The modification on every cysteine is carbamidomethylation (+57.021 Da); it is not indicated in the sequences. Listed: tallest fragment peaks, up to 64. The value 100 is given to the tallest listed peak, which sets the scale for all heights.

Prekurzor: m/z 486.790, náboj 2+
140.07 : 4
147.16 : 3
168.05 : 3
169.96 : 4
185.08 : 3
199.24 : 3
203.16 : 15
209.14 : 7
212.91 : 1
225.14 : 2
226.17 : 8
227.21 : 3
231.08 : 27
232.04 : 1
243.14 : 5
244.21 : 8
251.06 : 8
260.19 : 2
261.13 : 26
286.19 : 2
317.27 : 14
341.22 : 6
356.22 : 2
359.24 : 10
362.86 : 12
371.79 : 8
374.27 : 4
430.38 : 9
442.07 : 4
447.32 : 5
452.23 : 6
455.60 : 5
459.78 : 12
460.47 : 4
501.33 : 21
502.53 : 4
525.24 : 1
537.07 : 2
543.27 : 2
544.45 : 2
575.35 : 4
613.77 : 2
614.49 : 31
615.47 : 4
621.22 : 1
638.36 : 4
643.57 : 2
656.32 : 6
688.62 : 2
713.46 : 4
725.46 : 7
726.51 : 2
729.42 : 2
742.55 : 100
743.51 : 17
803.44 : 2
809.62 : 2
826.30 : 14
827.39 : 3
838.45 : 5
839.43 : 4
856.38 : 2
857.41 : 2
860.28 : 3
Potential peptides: {"TEQIALGIK": 0.99}
Modifications: none | Share of listed intensity explained: 60% | Source protein: Cell wall-associated protease (wprA, P54423) | Organism: Bacillus subtilis | Observed mass: 971.565 Da | Termini: one end was not made by the enzyme | Order not fixed by the main ion series: T1-E2
Peak identities:
- y1+, 147.16
- a2+, 203.16
- b2+, 231.08
- y2+, 260.19
- y3+, 317.27
- b3-H2O+, 341.22
- b3+, 359.24
- y7++, 371.79
- y4+, 430.38
- y5+, 501.33
- b5+, 543.27
- y6+, 614.49
- y6+ 13C, 615.47
- b6-H2O+, 638.36
- b6+, 656.32
- b7+, 713.46
- y7-NH3+, 725.46
- y7-NH3+ 13C, 726.51
- y7+, 742.55
- y7+ 13C, 743.51

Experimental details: Origin (species): Bacillus subtilis subsp. subtilis str. 168. The sample: strain: 168; material: cells; medium: LB; extract: anti-FLAG affinity pull-down, in-gel tryptic digest. The sample was digested using trypsin. Spectra from Q Exactive Plus. Fragments were measured at unit resolution, so match them within 0.5 m/z.